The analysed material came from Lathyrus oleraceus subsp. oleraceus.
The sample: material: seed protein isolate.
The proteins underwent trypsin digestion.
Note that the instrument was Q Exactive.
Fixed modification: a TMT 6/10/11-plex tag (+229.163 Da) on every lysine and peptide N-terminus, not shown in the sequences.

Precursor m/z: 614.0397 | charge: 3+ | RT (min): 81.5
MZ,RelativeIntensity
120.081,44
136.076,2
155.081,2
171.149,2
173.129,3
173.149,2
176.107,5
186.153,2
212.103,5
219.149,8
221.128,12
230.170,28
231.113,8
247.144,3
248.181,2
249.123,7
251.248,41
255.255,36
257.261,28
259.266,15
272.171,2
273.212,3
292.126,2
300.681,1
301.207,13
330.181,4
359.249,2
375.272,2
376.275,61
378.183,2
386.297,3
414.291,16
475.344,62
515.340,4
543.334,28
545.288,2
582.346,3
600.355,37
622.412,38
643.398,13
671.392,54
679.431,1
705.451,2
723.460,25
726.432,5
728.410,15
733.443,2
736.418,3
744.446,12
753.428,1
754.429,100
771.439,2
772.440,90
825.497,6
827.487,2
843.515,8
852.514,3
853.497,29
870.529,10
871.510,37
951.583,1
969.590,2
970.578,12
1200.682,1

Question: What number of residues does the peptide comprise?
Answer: Its length is 13 residues.

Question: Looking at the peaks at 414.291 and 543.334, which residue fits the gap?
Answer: Delta = 129.043; match: glutamate (E) (residue mass 129.043).

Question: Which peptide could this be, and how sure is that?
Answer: ALEGATVVFTFVK
P(correct): 0.99

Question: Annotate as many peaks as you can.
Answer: imm. F at 120.081, internal VF-CO at 219.149, internal FT-CO at 221.128, whole tag at 230.170, internal FT-H2O at 231.113, internal VF at 247.144, internal FT at 249.123, a1 at 273.212, b1 at 301.207, y1-NH3 at 359.249, y1 at 376.275, a2 at 386.297, b2 at 414.291, y2 at 475.344, a3 at 515.340, b3 at 543.334, b4-H2O at 582.346, b4 at 600.355, y3 at 622.412, a5 at 643.398, b5 at 671.392, y4-H2O at 705.451, y4 at 723.460, a6 at 744.446, b6-H2O at 754.429, b6 at 772.440, a7 at 843.515, y5-H2O at 852.514, b7-H2O at 853.497, y5 at 870.529, b7 at 871.510, y6-H2O at 951.583, y6 at 969.590, b8 at 970.578, b10-H2O at 1200.682

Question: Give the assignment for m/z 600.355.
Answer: What appears at m/z 600.355 is b4, namely the first 4 residues (ALEG), charge 1+.